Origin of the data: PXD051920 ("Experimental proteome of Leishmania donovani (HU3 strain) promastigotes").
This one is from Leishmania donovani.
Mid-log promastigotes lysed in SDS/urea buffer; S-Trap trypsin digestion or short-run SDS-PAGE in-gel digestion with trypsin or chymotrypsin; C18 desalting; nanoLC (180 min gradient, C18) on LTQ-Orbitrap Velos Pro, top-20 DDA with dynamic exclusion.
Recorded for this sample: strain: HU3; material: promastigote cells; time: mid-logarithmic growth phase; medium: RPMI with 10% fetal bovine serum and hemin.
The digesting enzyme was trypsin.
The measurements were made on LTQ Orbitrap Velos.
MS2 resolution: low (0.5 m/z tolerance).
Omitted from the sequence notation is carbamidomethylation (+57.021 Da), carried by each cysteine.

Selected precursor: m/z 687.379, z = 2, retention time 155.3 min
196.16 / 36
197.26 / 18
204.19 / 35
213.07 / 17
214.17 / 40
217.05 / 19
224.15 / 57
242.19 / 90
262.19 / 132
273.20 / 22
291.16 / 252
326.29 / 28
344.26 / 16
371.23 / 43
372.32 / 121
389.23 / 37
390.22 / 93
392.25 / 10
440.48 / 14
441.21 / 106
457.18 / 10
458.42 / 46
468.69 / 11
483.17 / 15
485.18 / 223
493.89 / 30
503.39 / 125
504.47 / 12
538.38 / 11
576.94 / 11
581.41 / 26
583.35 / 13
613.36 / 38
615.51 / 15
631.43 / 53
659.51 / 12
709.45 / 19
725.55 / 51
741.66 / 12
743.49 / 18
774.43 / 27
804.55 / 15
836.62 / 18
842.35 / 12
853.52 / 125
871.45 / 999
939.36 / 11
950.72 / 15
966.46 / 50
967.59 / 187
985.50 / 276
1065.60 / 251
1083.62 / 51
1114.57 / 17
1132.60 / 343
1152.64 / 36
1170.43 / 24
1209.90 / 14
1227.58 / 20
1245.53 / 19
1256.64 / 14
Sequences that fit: {"QLFNPE[Methyl]QLVSGK": "highly likely, 90%"}
PTMs: methylation on E6; Formula: C62H100N16O19; Calculated mass: 1372.7351 Da; Share of listed intensity explained: 81%; Cleavages seen: 8 of 11; Observed mass: 1372.743 Da; Stretches of unproven order: Q1-L2, N4-P5, Q7-L8
Fragment matches:
  204.19 y2 +GK
  291.16 y3 +S
  390.22 y4 +V
  631.43 y6 +QL
  774.43 y7 +E[Methyl]
  985.50 y9 +NP
  1132.60 y10 +F
  242.19 b2 +QL
  389.23 b3 +F
  1083.62 b9
  1227.58 b11 +SG
  273.20 y3-H2O
  613.36 y6-H2O
  224.15 b2-H2O
  371.23 b3-H2O
  485.18 b4-H2O
  966.46 b8-H2O
  1065.60 b9-H2O
  1152.64 b10-H2O
  214.17 a2
  372.32 y4-H2O or b3-NH3
  503.39 y5 or b4
  853.52 y8-H2O or b7-H2O
  871.45 y8 or b7
  967.59 b8-NH3 or y9-H2O